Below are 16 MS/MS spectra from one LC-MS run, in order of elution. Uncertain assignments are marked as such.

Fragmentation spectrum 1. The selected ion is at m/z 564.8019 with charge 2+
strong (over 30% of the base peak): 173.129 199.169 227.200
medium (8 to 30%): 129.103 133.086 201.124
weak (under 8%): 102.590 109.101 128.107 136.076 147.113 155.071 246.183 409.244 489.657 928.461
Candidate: TVAEYGVYVK, 80%
What each peak is: 129.103 is y1-H2O | 136.076 is Imm-Y | 147.113 is y1 | 173.129 is a2 | 201.124 is b2 | 246.183 is y2 | 409.244 is y3

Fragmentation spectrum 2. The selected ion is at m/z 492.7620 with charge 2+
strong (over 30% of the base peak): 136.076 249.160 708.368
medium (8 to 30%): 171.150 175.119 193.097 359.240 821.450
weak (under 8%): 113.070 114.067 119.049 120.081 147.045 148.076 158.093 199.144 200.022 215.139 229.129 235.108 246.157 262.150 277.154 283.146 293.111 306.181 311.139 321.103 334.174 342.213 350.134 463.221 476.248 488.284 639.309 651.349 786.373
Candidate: VVFYVDSR, 75%
What each peak is: 120.081 is Imm-F | 136.076 is Imm-Y | 158.093 is y1-NH3 | 171.150 is a2 | 175.119 is y1 | 199.144 is b2 | 262.150 is y2 | 283.146 is FY-CO internal | 311.139 is FY internal | 476.248 is y4 | 639.309 is y5 | 786.373 is y6

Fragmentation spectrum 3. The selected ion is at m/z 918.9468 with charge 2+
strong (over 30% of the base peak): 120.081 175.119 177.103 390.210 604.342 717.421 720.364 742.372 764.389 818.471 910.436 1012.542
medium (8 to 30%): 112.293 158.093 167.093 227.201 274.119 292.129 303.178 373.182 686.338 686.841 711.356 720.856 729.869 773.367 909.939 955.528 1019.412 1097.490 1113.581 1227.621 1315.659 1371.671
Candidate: FSGSSSGNTH(cam)TLTISGAR, 70%
What each peak is: 120.081 is Imm-F | 158.093 is y1-NH3 | 175.119 is y1 | 274.119 is b3-H2O | 292.129 is b3 | 303.178 is y3 | 373.182 is y4-NH3 | 390.210 is y4 | 604.342 is y6 | 717.421 is y7 | 720.856 is y14-H2O++ | 729.869 is y14++ | 764.389 is y15-H2O++ | 818.471 is y8 | 909.939 is prec-H2O++ | 910.436 is prec-NH3++ | 1012.542 is y9 | 1019.412 is b10 | 1113.581 is y10 | 1227.621 is y11 | 1371.671 is y13

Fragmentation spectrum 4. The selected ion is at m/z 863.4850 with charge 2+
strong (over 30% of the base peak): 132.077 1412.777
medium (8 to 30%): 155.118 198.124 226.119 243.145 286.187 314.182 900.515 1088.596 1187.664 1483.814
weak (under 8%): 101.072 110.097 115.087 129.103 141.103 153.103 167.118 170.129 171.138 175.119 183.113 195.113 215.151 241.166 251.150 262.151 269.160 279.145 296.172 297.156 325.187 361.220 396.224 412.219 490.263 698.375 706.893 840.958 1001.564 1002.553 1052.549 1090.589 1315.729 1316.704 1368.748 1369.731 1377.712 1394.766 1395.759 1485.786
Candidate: none found

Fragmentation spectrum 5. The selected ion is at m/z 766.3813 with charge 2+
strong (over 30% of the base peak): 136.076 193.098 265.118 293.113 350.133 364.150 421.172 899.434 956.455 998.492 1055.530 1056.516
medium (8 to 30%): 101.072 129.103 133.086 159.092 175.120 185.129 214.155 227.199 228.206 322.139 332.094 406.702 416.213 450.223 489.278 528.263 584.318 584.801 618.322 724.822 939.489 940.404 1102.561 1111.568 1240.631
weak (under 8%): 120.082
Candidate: YEALVGSH(cam)ESNIR, 75%
What each peak is: 136.076 is Imm-Y | 175.120 is y1 | 185.129 is AL internal | 265.118 is a2 | 293.113 is b2 | 364.150 is b3 | 406.702 is y6++ | 450.223 is y7++ | 489.278 is y4 | 528.263 is y9++ | 584.801 is y10++ | 618.322 is y5 | 899.434 is y7 | 956.455 is y8 | 1055.530 is y9

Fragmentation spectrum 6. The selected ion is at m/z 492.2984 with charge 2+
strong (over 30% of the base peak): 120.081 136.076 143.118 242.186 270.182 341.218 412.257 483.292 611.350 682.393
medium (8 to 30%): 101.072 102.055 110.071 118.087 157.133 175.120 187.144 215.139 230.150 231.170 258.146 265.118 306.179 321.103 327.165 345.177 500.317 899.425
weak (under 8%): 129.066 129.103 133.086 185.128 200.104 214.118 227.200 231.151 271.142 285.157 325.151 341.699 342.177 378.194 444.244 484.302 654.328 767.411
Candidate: (cam)-LVAAAQAALV, 75%
What each peak is: 101.072 is Imm-Q | 118.087 is y1 | 143.118 is a1 | 157.133 is AL-CO internal | 185.128 is AL internal | 200.104 is AQ internal | 214.118 is AAA internal | 231.170 is y2 | 242.186 is a2 | 270.182 is b2 | 271.142 is AAQ internal | 341.218 is b3 | 342.177 is AAAQ internal | 412.257 is b4 | 483.292 is b5 | 611.350 is b6 | 682.393 is b7

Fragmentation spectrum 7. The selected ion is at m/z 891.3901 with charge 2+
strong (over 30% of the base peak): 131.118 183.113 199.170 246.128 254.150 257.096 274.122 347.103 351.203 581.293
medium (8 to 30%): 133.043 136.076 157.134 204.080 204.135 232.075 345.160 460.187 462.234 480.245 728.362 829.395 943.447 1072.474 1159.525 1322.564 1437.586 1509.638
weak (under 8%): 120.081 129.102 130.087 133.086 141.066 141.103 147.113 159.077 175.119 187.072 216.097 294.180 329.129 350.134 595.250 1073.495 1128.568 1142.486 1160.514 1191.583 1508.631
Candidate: LC(cam)ADYSENTFTE(cam)FK, 70%
What each peak is: 120.081 is Imm-F | 129.102 is y1-H2O | 130.087 is y1-NH3 | 133.043 is Imm-C(cam) | 136.076 is Imm-Y | 147.113 is y1 | 246.128 is a2 | 274.122 is b2 | 294.180 is y2 | 345.160 is b3 | 347.103 is C(cam)AD internal | 350.134 is ADY internal | 460.187 is b4 | 462.234 is y3-H2O | 480.245 is y3 | 581.293 is y4 | 728.362 is y5 | 829.395 is y6 | 943.447 is y7 | 1142.486 is y9-NH3 | 1159.525 is y9 | 1508.631 is y12 | 1509.638 is y12 isotope

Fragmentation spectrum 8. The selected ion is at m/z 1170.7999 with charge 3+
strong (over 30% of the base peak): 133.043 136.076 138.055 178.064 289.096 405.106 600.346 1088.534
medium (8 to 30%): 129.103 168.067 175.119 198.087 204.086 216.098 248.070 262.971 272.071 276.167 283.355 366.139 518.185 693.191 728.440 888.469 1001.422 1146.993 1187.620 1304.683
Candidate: C(cam)QC(cam)DELC(cam)SYYQSC(cam)C(cam)EDYVAEC(cam)KPQVTR picked at isotope +2, 90%
What each peak is: 133.043 is a1 | 136.076 is Imm-Y | 175.119 is y1 | 198.087 is QS-H2O internal | 216.098 is QS internal | 248.070 is C(cam)S internal | 272.071 is b2-NH3 | 276.167 is y2 | 289.096 is b2 | 405.106 is C(cam)DE internal | 600.346 is y5 | 693.191 is b5 | 728.440 is y6 | 888.469 is y7 | 1001.422 is y16++ | 1088.534 is y9 | 1146.993 is y18++ | 1187.620 is y10

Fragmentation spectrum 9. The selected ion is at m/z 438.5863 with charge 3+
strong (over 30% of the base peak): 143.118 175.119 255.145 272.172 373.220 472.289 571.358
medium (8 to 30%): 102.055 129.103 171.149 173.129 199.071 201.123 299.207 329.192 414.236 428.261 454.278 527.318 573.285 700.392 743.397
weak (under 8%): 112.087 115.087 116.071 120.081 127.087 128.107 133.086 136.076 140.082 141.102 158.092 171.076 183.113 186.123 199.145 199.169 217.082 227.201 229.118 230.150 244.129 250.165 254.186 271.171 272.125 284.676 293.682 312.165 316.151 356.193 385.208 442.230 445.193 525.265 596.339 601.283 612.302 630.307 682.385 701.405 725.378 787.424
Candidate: (cam)-IKDISEVVTPR, 70%
What each peak is: 102.055 is Imm-E | 112.087 is Imm-R-NH3 | 141.102 is b2-H2O++ | 143.118 is a1 | 158.092 is y1-NH3 | 171.149 is VV-CO internal | 173.129 is IS-CO internal | 175.119 is y1 | 183.113 is IS-H2O internal | 199.071 is SE-H2O internal | 199.145 is VV internal | 201.123 is IS internal | 217.082 is SE internal | 229.118 is DI internal | 244.129 is KD internal | 255.145 is y2-NH3 | 272.172 is y2 | 299.207 is b2 | 316.151 is DIS internal | 356.193 is y3-NH3 | 373.220 is y3 | 414.236 is b3 | 445.193 is DISE internal | 454.278 is y4-H2O | 472.289 is y4 | 527.318 is b4 | 571.358 is y5 | 596.339 is b5-H2O | 682.385 is y6-H2O | 700.392 is y6 | 725.378 is b6-H2O | 743.397 is b6 | 787.424 is y7

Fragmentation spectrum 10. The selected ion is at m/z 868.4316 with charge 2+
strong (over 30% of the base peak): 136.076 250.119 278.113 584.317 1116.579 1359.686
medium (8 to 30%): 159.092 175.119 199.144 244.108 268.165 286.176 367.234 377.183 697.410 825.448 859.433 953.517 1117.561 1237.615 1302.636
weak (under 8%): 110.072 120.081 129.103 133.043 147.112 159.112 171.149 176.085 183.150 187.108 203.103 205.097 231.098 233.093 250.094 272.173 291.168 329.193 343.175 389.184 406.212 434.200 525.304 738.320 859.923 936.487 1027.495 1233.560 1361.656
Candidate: (cam)-GYVGWYQQLPGTGPR, 70%
What each peak is: 136.076 is Imm-Y | 159.092 is Imm-W | 175.119 is y1 | 244.108 is GW internal | 250.119 is a2 | 268.165 is LPG internal | 272.173 is y2 | 278.113 is b2 | 329.193 is y3 | 343.175 is VGW internal | 377.183 is b3 | 406.212 is a4 | 434.200 is b4 | 584.317 is y6 | 697.410 is y7 | 825.448 is y8 | 859.433 is prec-H2O++ | 859.923 is prec-NH3++ | 936.487 is y9-NH3 | 953.517 is y9 | 1116.579 is y10 | 1359.686 is y12

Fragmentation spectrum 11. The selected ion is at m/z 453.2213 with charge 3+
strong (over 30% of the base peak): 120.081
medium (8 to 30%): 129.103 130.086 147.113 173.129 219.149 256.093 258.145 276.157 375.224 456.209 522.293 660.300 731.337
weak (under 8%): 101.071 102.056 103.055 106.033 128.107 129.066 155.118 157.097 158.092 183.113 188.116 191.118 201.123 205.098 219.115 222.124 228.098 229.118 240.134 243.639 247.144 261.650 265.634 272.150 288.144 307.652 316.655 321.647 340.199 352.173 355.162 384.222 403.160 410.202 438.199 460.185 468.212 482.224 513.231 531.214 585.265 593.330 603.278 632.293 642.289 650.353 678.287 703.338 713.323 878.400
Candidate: TVMGD(cam)FGAFVEK, 45% or TVM(cam)GDFGAFVEK, 10% or (cam)-TVMGDFGAFVEK, 10%
The peaks do not settle the modification site.
What each peak is under the best match: 101.071 is GA-CO internal | 102.056 is Imm-E | 120.081 is Imm-F | 129.066 is GA internal | 129.103 is y1-H2O | 130.086 is y1-NH3 | 147.113 is y1 | 173.129 is a2 | 183.113 is b2-H2O | 188.116 is y3++ | 191.118 is AF-CO internal | 201.123 is b2 | 205.098 is FG internal | 219.115 is AF internal | 219.149 is FV-CO internal | 229.118 is VE internal | 247.144 is FV internal | 258.145 is y2-H2O | 261.650 is y4++ | 276.157 is y2 | 375.224 is y3 | 460.185 is VMGD(cam) internal | 522.293 is y4 | 593.330 is y5 | 650.353 is y6

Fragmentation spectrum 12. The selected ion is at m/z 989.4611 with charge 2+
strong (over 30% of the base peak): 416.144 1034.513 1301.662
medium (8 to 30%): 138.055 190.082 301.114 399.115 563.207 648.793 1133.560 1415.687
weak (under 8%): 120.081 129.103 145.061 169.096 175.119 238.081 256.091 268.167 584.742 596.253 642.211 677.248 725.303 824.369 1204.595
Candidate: (cam)-DQDFNPAVPLVENFC(cam)R, 65% or D(cam)QDFNPAVPLVENFC(cam)R, 5%
The peaks do not settle the modification site.
What each peak is under the best match: 120.081 is Imm-F | 145.061 is a1 | 169.096 is PA internal | 175.119 is y1 | 301.114 is b2 | 399.115 is b3-NH3 | 416.144 is b3 | 563.207 is b4 | 596.253 is y4 | 677.248 is b5 | 725.303 is y5 | 824.369 is y6 | 1034.513 is y8 | 1133.560 is y9 | 1204.595 is y10 | 1301.662 is y11 | 1415.687 is y12

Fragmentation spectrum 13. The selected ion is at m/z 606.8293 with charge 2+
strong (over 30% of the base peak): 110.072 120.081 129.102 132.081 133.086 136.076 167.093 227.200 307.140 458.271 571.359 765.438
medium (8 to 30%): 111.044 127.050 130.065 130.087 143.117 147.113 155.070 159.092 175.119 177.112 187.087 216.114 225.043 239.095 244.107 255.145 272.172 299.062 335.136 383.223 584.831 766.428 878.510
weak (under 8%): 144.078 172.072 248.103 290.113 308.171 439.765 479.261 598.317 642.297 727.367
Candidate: NNYLHLSVPR, 55%
What each peak is: 110.072 is Imm-H | 136.076 is Imm-Y | 175.119 is y1 | 255.145 is y2-NH3 | 272.172 is y2 | 458.271 is y4 | 571.359 is y5 | 598.317 is prec-NH3++ | 642.297 is b5

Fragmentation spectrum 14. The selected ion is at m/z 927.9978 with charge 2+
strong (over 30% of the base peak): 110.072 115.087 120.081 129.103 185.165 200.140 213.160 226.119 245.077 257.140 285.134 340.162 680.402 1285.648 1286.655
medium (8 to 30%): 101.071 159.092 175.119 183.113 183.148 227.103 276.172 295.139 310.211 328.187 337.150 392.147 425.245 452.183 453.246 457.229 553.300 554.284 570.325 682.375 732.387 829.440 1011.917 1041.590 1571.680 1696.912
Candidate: VLDEFKPLVDEPQNLV, 90%
What each peak is: 101.071 is Imm-Q | 120.081 is Imm-F | 185.165 is a2 | 213.160 is b2 | 310.211 is PLV internal | 328.187 is b3 | 340.162 is PQN internal | 392.147 is DEF internal | 453.246 is PQNL internal | 457.229 is b4 | 553.300 is y5-NH3 | 554.284 is PLVDE internal | 570.325 is y5 | 732.387 is b6 | 829.440 is b7 | 1041.590 is b9 | 1285.648 is b11 | 1286.655 is b11 isotope

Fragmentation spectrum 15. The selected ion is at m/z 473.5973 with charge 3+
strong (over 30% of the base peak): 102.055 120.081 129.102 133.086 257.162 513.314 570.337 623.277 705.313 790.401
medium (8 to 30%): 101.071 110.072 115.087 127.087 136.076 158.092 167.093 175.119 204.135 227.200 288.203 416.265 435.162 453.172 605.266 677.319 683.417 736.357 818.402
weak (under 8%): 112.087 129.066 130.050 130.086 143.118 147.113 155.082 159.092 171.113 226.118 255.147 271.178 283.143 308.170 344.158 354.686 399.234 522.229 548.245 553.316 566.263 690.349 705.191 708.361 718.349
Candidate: EEH(cam)LGILGPQLR, 35% or (cam)-EEHLGILGPQLR, 20% or EE(cam)HLGILGPQLR, 10% or E(cam)EHLGILGPQLR, 5%
The peaks do not settle the modification site.
What each peak is under the best match: 101.071 is Imm-Q | 102.055 is a1 | 110.072 is Imm-H | 112.087 is Imm-R-NH3 | 127.087 is GP-CO internal | 143.118 is LG-CO internal | 155.082 is GP internal | 158.092 is y1-NH3 | 171.113 is LG internal | 175.119 is y1 | 226.118 is PQ internal | 257.162 is y4++ | 271.178 is y2-NH3 | 288.203 is y2 | 308.170 is H(cam)L internal | 399.234 is y3-NH3 | 416.265 is y3 | 435.162 is b3-H2O | 453.172 is b3 | 513.314 is y4 | 548.245 is b4-H2O | 553.316 is y5-NH3 | 566.263 is b4 | 570.337 is y5 | 605.266 is b5-H2O | 623.277 is b5 | 683.417 is y6 | 718.349 is b6-H2O | 736.357 is b6

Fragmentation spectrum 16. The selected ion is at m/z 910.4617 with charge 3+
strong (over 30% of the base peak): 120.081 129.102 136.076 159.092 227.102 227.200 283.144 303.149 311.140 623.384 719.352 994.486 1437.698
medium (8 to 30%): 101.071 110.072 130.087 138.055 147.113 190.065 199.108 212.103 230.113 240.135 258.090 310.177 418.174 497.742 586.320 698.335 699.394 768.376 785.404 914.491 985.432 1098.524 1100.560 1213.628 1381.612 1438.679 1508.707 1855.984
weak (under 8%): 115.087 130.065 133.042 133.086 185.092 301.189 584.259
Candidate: KETQVLSGAWLQQTYPEGTQATYK picked at isotope +2, 90%
What each peak is: 101.071 is Imm-Q | 129.102 is y1-H2O | 130.087 is y1-NH3 | 136.076 is Imm-Y | 147.113 is y1 | 159.092 is Imm-W | 240.135 is b2-H2O | 310.177 is y2 | 497.742 is y9++ | 586.320 is b5 | 699.394 is b6 | 768.376 is y7 | 914.491 is b9 | 994.486 is y9 | 1100.560 is b10

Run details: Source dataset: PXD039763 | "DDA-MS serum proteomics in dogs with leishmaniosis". The sample derives from Canis lupus familiaris. Experimental condition: material: serum; extract: SCX elution 100 mM NH4HCO3. Proteins were subjected to digestion with trypsin. MS/MS acquired on Q Exactive.